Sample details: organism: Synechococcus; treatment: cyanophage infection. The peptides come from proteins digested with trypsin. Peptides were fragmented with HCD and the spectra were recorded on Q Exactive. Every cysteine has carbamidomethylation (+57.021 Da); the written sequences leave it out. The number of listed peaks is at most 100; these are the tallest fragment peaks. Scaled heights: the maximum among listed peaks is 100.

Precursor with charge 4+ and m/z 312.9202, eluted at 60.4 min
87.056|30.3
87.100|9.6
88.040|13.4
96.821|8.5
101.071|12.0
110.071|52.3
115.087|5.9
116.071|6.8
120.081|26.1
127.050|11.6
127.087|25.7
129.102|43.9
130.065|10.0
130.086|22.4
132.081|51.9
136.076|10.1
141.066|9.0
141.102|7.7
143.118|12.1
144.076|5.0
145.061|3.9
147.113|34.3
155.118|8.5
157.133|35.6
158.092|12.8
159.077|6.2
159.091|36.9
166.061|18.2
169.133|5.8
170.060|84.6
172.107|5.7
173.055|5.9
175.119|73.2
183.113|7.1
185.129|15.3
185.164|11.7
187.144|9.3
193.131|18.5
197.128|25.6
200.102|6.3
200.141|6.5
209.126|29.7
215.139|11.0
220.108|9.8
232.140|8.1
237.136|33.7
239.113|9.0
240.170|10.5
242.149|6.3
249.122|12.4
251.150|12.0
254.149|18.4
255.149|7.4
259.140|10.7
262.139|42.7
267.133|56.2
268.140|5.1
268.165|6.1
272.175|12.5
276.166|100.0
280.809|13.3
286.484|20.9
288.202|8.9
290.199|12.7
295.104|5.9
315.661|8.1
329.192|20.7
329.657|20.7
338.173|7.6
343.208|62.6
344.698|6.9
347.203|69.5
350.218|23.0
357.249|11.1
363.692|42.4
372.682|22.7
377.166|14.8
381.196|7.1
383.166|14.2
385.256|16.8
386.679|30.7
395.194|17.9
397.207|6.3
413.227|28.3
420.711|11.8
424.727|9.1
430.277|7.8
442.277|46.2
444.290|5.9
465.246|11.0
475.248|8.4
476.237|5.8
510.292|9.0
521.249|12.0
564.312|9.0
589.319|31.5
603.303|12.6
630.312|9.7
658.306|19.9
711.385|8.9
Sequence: WLTHHNLATR
Assignment confidence: confident
Molecular formula: C56H85N19O14; Theoretical neutral mass: 1247.6523 Da; Mass error: -0.5 ppm; Stretches of unproven order: W1-L2
Peak annotations:
* 87.06 = Imm-N
* 110.07 = Imm-H
* 158.09 = y1-NH3
* 159.09 = Imm-W
* 175.12 = y1
* 259.14 = y2-NH3
* 272.18 = a2
* 276.17 = y2
* 329.19 = y3-H2O
* 338.17 = b5^2
* 347.20 = y3
* 386.68 = b6-NH3^2
* 395.19 = b6^2
* 424.73 = y7^2
* 442.28 = y4-H2O
* 475.25 = y8^2
* 711.39 = y6
Probable co-eluting peptide: LVHLVDDK [z=3] - y1 147.11, y2 262.14, b3 350.22, y3 377.17, y4 476.24, y5 589.32